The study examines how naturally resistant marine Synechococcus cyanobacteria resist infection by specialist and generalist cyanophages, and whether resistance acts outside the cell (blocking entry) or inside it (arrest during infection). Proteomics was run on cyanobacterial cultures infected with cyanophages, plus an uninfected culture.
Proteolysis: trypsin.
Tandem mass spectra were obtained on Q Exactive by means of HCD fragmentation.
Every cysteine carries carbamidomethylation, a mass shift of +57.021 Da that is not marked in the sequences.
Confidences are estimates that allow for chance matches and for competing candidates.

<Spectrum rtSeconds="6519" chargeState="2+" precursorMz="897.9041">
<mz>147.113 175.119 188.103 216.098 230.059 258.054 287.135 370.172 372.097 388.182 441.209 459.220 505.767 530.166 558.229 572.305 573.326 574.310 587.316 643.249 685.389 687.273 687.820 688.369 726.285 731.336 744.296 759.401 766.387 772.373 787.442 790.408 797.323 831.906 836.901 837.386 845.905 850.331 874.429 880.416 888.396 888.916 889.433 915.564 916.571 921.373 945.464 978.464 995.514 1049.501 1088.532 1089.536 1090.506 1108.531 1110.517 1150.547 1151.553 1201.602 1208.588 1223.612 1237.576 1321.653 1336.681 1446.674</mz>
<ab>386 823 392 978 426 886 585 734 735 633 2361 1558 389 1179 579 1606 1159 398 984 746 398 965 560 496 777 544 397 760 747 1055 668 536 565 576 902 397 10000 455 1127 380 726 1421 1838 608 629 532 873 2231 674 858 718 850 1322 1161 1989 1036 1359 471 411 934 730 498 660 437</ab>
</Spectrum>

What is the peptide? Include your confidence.
FADSHEYAN[+0.9840]ADGELVR (0.99)

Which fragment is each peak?
175.119: y1+, 688.369: y6+, 759.401: y7+, 874.429: y8+, 945.464: y9+, 1108.531: y10+, 1237.576: y11+, 687.820: y12++, 731.336: y13++, 558.229: b5+, 687.273: b6+, 850.331: b7+, 921.373: b8+, 1090.506: y10-H2O+

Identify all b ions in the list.
b5, b6, b7 and b8.

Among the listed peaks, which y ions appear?
y1, y6, y7, y8, y9, y10, y11, y12 and y13.

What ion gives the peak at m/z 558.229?
The ion observed at m/z 558.229 is b5+. It represents the first 5 residues (FADSH), charge 1+.

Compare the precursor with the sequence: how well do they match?
Theory gives m/z 897.9001; the error is then +4.4 ppm.